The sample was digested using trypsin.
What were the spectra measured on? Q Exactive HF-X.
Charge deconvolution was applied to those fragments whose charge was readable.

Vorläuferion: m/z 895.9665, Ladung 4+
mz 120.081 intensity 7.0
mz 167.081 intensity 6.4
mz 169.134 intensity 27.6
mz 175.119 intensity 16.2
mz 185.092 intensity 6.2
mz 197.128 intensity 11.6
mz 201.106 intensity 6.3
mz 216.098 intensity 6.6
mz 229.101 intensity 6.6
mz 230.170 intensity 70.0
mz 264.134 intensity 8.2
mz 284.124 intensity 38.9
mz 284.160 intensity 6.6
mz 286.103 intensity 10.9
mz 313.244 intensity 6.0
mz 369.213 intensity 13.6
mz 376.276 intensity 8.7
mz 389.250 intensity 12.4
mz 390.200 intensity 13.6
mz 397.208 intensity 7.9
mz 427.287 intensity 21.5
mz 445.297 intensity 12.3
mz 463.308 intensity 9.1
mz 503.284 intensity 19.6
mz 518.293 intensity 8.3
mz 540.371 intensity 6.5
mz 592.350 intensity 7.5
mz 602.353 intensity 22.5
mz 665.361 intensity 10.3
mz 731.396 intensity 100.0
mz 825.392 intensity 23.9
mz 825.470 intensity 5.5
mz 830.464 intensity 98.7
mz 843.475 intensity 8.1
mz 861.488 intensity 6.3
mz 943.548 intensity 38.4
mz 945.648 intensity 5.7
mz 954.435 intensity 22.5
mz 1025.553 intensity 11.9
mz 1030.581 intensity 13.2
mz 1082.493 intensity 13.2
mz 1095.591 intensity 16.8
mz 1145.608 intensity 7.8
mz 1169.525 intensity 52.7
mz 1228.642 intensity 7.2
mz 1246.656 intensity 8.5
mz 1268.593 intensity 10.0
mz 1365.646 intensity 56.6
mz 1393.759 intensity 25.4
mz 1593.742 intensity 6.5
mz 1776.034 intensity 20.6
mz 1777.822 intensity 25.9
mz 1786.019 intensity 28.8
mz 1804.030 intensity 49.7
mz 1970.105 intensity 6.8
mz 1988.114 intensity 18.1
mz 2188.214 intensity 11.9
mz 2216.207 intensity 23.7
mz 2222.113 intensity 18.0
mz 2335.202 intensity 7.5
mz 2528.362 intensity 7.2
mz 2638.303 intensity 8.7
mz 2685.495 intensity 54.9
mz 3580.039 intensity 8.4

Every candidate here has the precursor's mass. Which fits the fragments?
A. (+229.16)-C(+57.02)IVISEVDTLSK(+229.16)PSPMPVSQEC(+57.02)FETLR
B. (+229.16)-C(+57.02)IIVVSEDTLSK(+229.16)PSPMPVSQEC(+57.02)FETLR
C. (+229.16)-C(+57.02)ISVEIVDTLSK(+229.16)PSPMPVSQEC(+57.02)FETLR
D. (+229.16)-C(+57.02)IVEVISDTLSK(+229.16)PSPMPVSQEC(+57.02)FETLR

D, i.e. (+229.16)-C(+57.02)IVEVISDTLSK(+229.16)PSPMPVSQEC(+57.02)FETLR. The b and y ion matches total 23 for A, 22 for B, 22 for C and 27 for D.

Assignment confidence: 99%
Ions assigned: Imm-F = 120.081 | internal PS-18 = 167.081 | internal PV-28 = 169.134 | y1 = 175.119 | internal PS = 185.092 | internal PV = 197.128 | internal PM-28 = 201.106 | internal SQ = 216.098 | internal PM = 229.101 | cleaved tag = 230.170 | internal PVS = 284.160 | y3 = 389.250 | b1 = 390.200 | internal SK(+229.16)-18 = 427.287 | internal SK(+229.16) = 445.297 | b2 = 503.284 | y4 = 518.293 | b3 = 602.353 | y5 = 665.361 | b4 = 731.396 | y6 = 825.392 | b5 = 830.464 | b6 = 943.548 | y7 = 954.435 | b7 = 1030.581 | y8 = 1082.493 | b8 = 1145.608 | y9 = 1169.525 | b9-18 = 1228.642 | b9 = 1246.656 | y10 = 1268.593 | y11 = 1365.646 | y13 = 1593.742 | a12 = 1776.034 | y15 = 1777.822 | b12-18 = 1786.019 | b12 = 1804.030 | b14-18 = 1970.105 | b14 = 1988.114 | a16 = 2188.214 | b16 = 2216.207 | y17 = 2222.113 | y18 = 2335.202 | y21 = 2638.303